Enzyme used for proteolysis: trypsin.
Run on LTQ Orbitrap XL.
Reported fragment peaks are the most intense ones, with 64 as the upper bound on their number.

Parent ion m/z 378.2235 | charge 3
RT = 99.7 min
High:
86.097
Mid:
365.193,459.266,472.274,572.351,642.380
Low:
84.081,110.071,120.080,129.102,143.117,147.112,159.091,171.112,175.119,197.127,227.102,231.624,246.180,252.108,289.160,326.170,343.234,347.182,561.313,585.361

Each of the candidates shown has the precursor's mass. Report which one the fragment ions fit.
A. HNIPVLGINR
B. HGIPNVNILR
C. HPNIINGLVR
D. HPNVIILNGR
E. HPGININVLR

Best fit: A
Matched fragment ions of the b and y series: 8 for A, 1 for B, 2 for C, 4 for D and 1 for E.

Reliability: 0.99
Peak labels: 175.119 is y1, 289.160 is y2, 459.266 is y4, 572.351 is y5, 252.108 is b2, 365.193 is b3, 231.624 is b4(2+), 561.313 is b5, 347.182 is b3-18, 143.117 is int(LG-28), 171.112 is int(LG), 197.127 is int(PV), 86.097 is L/I immonium, 110.071 is H immonium